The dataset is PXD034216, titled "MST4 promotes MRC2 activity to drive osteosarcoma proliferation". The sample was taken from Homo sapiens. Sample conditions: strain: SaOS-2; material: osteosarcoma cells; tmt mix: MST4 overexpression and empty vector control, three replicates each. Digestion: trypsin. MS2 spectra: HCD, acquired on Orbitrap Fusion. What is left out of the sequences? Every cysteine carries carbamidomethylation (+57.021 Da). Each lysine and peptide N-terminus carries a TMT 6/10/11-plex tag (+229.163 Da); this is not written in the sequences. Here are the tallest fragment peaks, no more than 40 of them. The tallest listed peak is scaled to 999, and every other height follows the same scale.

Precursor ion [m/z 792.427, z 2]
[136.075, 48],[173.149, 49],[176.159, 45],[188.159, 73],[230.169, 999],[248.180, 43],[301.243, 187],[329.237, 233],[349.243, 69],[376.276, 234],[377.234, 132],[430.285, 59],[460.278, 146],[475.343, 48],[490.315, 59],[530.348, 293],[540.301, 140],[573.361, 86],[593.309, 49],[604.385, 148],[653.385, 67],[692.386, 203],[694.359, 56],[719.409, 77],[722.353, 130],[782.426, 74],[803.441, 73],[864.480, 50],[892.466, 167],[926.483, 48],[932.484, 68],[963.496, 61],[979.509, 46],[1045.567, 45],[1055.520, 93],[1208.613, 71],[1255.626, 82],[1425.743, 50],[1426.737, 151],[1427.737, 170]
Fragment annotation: whole tag at 230.169 | y1 at 376.276 | b1 at 329.237 | b4 at 692.386 | a1 at 301.243 | b6 at 892.466 | y9 at 1255.626 | y5-H2O at 803.441 | b7 at 963.496 | y2 at 490.315 | b2 at 430.285
Possible identities:
  VTFDAEAMNK, 0.99
Calculated monoisotopic mass: 1582.8431 Da
Explained intensity: 48%
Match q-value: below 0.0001
Source protein: Telomerase-binding protein EST1A (SMG6, Q86US8)
Residues: 352-361